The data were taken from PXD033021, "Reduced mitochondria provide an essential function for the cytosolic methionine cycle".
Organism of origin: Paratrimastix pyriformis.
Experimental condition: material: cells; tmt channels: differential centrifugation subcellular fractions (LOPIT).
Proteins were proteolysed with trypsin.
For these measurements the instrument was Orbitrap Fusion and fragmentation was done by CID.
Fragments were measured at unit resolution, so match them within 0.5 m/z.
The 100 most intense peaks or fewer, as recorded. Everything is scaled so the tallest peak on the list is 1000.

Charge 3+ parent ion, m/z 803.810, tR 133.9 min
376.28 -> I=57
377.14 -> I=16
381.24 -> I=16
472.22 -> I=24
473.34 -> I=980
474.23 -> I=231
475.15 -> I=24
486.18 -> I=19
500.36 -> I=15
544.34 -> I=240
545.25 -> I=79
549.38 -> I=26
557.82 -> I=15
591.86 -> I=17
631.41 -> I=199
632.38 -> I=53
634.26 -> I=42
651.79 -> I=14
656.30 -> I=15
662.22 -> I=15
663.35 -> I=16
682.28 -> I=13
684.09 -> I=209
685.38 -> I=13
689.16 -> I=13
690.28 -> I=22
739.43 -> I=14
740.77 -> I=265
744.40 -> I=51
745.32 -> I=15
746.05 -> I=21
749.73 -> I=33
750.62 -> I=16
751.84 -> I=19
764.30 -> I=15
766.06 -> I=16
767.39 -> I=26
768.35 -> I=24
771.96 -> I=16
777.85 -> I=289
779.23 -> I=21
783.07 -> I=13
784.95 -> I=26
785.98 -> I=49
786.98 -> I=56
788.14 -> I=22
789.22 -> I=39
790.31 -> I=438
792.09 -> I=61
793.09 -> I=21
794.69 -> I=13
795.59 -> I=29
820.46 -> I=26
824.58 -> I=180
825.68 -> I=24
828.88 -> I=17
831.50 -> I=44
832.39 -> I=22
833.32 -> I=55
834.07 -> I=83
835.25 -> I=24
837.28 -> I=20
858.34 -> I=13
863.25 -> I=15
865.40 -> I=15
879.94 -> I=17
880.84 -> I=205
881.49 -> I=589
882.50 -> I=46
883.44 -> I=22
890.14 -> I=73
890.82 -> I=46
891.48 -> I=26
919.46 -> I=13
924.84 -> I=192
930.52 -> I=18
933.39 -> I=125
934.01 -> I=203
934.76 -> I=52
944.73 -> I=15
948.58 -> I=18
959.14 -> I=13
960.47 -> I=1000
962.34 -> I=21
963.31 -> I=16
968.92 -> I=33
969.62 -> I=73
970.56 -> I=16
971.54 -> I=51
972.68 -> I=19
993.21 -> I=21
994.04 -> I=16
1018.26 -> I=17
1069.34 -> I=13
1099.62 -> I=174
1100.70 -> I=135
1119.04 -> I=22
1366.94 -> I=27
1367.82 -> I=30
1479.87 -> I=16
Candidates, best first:
  (+229.16)-GNVTGEALQPAVLVSLSAPK(+229.16): secure
PTMs: a TMT 6/10/11-plex tag on the N-terminus and a TMT 6/10/11-plex tag on K20
Elemental formula: C102[13C]8H187N25[15N]2O32
Theoretical neutral mass: 2408.4045 Da
Explained intensity: 70%
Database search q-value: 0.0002
Taxon: Paratrimastix pyriformis
Measured neutral mass: 2408.408 Da
Labelled peaks: 960.47: b18-H2O(2+), 473.34: y2, 881.49: b16-H2O(2+), 790.31: b14(2+), 740.77: b13(2+), 544.34: y3, 474.23: y2 iso1, 684.09: b12(2+), 934.01: b17(2+), 631.41: y4, 924.84: b17-H2O(2+), 824.58: b15-H2O(2+), 1099.62: b9, 1100.70: b9 iso1, 545.25: y3 iso1, 890.14: b16(2+), 376.28: y1, 632.38: y4 iso1, 744.40: y5, 971.54: b8, 831.50: y6, 472.22: a3, 832.39: y6 iso1, 972.68: b8 iso1, 1479.87: b13, 377.14: y1 iso1, 745.32: y5 iso1